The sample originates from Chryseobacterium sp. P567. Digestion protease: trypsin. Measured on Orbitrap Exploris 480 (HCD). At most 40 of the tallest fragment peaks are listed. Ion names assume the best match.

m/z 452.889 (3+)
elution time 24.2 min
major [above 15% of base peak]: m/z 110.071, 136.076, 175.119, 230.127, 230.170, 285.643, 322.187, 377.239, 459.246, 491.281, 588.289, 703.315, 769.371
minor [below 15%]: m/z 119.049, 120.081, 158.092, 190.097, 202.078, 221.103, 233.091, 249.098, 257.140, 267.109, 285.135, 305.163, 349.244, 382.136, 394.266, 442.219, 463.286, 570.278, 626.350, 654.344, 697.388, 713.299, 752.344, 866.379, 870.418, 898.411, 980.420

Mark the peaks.
y1 +R = 175.119, y2 +F = 322.187, y3 +H = 459.246, y3++ = 230.127, y4 +E = 588.289, y5 +D = 703.315, y6 +Y = 866.379, y7 +N = 980.420, b1 +[TMT6plex]-F = 377.239, b2 +N = 491.281, b3 +Y = 654.344, b4 +D = 769.371, b5 +E = 898.411, y1-NH3 = 158.092, y2-NH3 = 305.163, y3-NH3 = 442.219, y4-H2O = 570.278, y4-H2O++ = 285.643, b4-NH3 = 752.344, a1 = 349.244, a2 = 463.286, a3 = 626.350, a5 = 870.418, internal-EH-H2O = 249.098, internal-HF-CO = 257.140, internal-EH = 267.109, internal-HF = 285.135, internal-DEH = 382.136, immonium H = 110.071, immonium F = 120.081, immonium Y = 136.076, whole tag = 230.170

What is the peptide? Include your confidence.
1) [TMT6plex]-FNYDEHFR (almost certain, 99%)